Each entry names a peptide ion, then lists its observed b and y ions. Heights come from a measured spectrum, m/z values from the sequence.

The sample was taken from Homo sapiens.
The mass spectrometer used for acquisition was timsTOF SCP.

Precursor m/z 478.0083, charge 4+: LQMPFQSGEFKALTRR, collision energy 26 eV
582.828;100%[y10++] 372.746;83%[y6++]
647.318;76%[b11++] 539.312;74%[y9++]
646.857;70%[y11++] 768.918;68%[y13++]
446.280;61%[y7++] 720.391;55%[y12++]
470.243;35%[b4] 616.389;22%[y5]
1077.616;20%[y9] 242.150;17%[b2]
545.352;16%[y4] 617.312;16%[b5]

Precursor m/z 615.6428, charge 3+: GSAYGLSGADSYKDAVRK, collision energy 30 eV
733.884;100%[y14++] 648.831;50%[y12++]
815.415;41%[y15++] 605.315;41%[y11++]
473.319;32%[y4] 705.373;31%[y13++]
716.441;28%[y6] 629.291;24%[b13++]
483.772;20%[y8++] 216.098;19%[b3]
541.285;18%[y9++] 303.214;17%[y2]
576.804;17%[y10++] 358.724;15%[y6++]
850.934;14%[y16++] 402.282;14%[y3]
636.299;12%[b7] 379.161;9%[b4]
549.267;9%[b6] 588.346;9%[y5]
879.505;8%[y7] 1081.564;8%[y9]
436.183;4%[b5] 966.537;4%[y8]
1296.654;4%[y12] 1209.622;2%[y11]

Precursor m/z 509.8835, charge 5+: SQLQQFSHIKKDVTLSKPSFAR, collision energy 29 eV
577.309;100%[y5] 453.264;35%[y8++]
289.158;31%[y5++] 216.098;31%[b2]
795.472;29%[y14++] 610.835;28%[y11++]
503.788;24%[y9++] 738.930;24%[y13++]
705.404;22%[y6] 480.257;18%[y4]
792.436;17%[y7] 1006.568;15%[y9]
393.224;12%[y3]

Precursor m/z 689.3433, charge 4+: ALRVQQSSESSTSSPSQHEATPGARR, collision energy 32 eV
653.834;100%[y12++] 740.866;92%[y14++]
568.357;86%[b5] 341.230;86%[b3]
392.227;70%[b7++] 348.711;65%[b6++]
834.906;60%[y16++] 697.350;56%[y13++]
816.895;53%[b16++] 556.331;51%[y5]
791.390;49%[y15++] 696.415;44%[b6]
605.308;44%[y11++] 986.459;39%[y19++]
1086.554;38%[b10] 870.479;37%[b8]
878.422;35%[y17++] 637.820;32%[b12++]
999.522;31%[b9] 942.943;30%[y18++]
1029.975;30%[y20++] 440.298;27%[b4]
500.265;27%[b9++] 783.447;21%[b7]
543.781;14%[b10++] 728.416;14%[y7]
857.459;6%[y8]

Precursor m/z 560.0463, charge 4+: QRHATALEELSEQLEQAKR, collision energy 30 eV
422.226;100%[b3] 436.751;100%[y7++]
744.436;91%[y6] 544.788;81%[y9++]
333.178;75%[b6++] 601.330;71%[y10++]
493.263;67%[b4] 575.304;67%[b10++]
285.167;65%[b2] 303.214;57%[y2]
372.722;56%[y6++] 1001.537;52%[y8]
454.241;50%[b8++] 786.915;49%[y13++]
594.311;45%[b5] 665.852;44%[y11++]
730.373;44%[y12++] 778.432;42%[b7]
907.474;41%[b8] 374.251;41%[y3]
297.659;40%[b5++] 501.272;39%[y8++]
683.341;39%[b12++] 1088.569;35%[y9]
665.348;35%[b6] 502.310;33%[y4]
518.762;31%[b9++] 872.495;29%[y7]
1201.654;27%[y10] 822.434;21%[y14++]
631.352;15%[y5] 908.476;13%[y16++]

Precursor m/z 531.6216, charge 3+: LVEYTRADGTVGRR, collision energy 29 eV
690.853;100%[y12++] 740.387;26%[y13++]
626.331;26%[y11++] 323.193;25%[y6++]
645.379;22%[y6] 544.800;16%[y10++]
709.873;16%[b13++] 494.276;16%[y9++]
342.202;13%[b3] 948.479;11%[b8]
417.229;11%[b7++] 213.160;11%[b2]
380.707;9%[y7++] 833.452;8%[b7]
1005.500;7%[b9] 487.310;7%[y4]
416.225;7%[y8++] 831.443;7%[y8]
388.242;6%[y3] 760.406;5%[y7]
588.358;3%[y5] 1106.548;3%[b10]

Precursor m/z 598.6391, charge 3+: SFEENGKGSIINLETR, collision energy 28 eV
632.336;100%[y5] 780.405;92%[y14++]
276.167;68%[y2] 594.341;55%[y11++]
518.293;52%[y4] 651.362;49%[y12++]
235.108;42%[b2] 945.536;41%[y8]
853.939;35%[y15++] 745.420;34%[y6]
405.209;34%[y3] 493.193;33%[b4]
565.830;28%[y10++] 858.504;28%[y7]
849.374;27%[b8] 373.214;26%[y6++]
1002.558;25%[y9] 715.884;24%[y13++]
936.406;13%[b9] 1162.574;6%[b11]

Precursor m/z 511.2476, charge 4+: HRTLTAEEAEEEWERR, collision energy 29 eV
681.800;100%[y10++] 552.757;72%[y8++]
388.196;67%[y5++] 305.177;63%[b5++]
294.167;59%[b2] 340.696;54%[b6++]
680.384;52%[b6] 517.239;50%[y7++]
609.347;49%[b5] 646.342;41%[y4]
856.382;38%[b14++] 395.215;37%[b3]
460.263;36%[y3] 617.278;36%[y9++]
809.426;33%[b7] 469.738;16%[b8++]

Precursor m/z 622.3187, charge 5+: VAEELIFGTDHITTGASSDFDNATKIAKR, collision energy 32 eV
394.261;100%[y7++] 726.876;97%[y13++]
582.330;90%[y10++] 891.953;75%[y17++]
508.796;66%[y9++] 639.844;63%[y11++]
308.219;57%[y5++] 1017.024;57%[y19++]
615.430;56%[y5] 716.478;48%[y6]
429.198;46%[b4] 487.335;46%[y4]
683.360;39%[y12++] 663.340;38%[b12++]
787.515;37%[y7] 542.282;35%[b5]
1016.585;35%[y9] 374.251;32%[y3]
841.429;20%[y16++] 451.283;11%[y8++]

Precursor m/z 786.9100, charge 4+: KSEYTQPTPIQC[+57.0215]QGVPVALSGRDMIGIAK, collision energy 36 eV
737.346;100%[b6] 935.447;82%[b8]
218.150;79%[y2] 417.703;68%[b7++]
714.406;61%[y14++] 508.240;60%[b4]
936.495;59%[y18++] 792.451;57%[y16++]
388.255;55%[y4] 1105.593;55%[y21++]
609.288;54%[b5] 501.340;53%[y5]
665.879;52%[y13++] 637.325;47%[b11++]
516.753;43%[b9++] 1427.804;43%[y14]
468.227;36%[b8++] 1047.562;36%[y10]
903.508;35%[y8] 856.480;33%[y17++]
1145.584;33%[b10] 616.345;30%[y12++]
834.399;28%[b7] 1000.524;28%[y19++]
1057.066;28%[y20++]